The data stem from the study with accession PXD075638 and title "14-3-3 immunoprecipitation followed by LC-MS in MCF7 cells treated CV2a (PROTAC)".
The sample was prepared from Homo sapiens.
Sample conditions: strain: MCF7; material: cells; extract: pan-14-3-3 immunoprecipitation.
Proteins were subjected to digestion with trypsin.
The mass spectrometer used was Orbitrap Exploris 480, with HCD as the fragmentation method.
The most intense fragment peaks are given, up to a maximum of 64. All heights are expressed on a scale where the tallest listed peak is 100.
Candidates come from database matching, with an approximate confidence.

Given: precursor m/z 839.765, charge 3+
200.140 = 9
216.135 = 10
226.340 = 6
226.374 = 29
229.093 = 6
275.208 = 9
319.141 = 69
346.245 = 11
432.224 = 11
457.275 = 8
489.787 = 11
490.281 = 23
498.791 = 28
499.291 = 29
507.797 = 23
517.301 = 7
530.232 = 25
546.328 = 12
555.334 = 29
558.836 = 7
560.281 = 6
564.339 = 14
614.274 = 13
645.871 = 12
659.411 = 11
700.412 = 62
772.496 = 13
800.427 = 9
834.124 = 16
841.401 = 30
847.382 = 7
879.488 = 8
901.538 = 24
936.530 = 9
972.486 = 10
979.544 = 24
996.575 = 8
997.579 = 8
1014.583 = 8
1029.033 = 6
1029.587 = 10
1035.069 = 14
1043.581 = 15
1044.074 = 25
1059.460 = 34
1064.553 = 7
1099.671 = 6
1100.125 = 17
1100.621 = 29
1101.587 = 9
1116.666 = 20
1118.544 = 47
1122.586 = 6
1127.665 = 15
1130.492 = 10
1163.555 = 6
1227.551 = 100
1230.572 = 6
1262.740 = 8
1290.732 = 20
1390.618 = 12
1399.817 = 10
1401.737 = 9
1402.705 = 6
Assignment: QHRPPALLTLYPAPDEDEAVER [probable]
Mods: none; Chemical formula: C111H173N31O36; Monoisotopic mass: 2516.2660 Da; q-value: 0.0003; Order taken from the database: Q1-L8, P14-D15, E16-R22
Explained peaks:
457.275: b8++
498.791: b9-H2O++
499.291: b9-H2O++ iso1
507.797: b9++
530.232: y9++
555.334: b10-H2O++
564.339: b10++
614.274: y11++
645.871: b11++
847.382: y7
996.575: b9-H2O
997.579: b9-H2O iso1
1014.583: b9
1059.460: y9
1099.671: a10
1127.665: b10
1130.492: y10
1227.551: y11
1262.740: a11
1290.732: b11
1390.618: y12